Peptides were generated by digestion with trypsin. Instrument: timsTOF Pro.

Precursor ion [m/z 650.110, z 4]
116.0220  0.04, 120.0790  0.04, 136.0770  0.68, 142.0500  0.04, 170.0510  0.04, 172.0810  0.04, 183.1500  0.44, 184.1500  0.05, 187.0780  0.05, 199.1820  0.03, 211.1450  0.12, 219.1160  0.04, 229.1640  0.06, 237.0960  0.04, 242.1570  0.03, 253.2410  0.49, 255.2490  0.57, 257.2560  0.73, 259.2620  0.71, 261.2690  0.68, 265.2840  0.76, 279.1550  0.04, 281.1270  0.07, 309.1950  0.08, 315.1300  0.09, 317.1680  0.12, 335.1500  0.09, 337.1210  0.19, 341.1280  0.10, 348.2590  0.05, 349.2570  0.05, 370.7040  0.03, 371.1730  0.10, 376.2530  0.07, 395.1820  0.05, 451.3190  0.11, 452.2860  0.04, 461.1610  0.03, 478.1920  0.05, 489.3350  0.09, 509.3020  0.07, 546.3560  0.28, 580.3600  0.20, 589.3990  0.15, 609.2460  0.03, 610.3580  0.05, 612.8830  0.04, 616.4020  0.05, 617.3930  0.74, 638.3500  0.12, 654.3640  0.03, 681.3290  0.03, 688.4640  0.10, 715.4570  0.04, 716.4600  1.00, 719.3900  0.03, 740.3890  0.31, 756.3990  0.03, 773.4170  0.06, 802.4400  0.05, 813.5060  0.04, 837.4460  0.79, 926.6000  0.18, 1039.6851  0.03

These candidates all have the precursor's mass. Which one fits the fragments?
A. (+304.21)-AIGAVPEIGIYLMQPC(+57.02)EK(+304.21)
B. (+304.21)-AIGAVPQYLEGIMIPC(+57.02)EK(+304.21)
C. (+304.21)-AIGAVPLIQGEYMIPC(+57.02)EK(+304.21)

C ((+304.21)-AIGAVPLIQGEYMIPC(+57.02)EK(+304.21)). Matched b and y ions: 11 for A, 11 for B and 13 for C.

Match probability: 99%
Fragment matches:
451.3190  y1
580.3600  y2
740.3890  y3
370.7040  y3 2+
837.4460  y4
376.2530  b1
489.3350  b2
546.3560  b3
617.3930  b4
716.4600  b5
813.5060  b6
926.6000  b7
1039.6851  b8
348.2590  a1
589.3990  a4
688.4640  a5
315.1300  QGE internal
371.1730  IPC(+57.02) internal
452.2860  PLIQ internal
478.1920  QGEY internal
638.3500  PLIQGE internal
136.0770  imm Y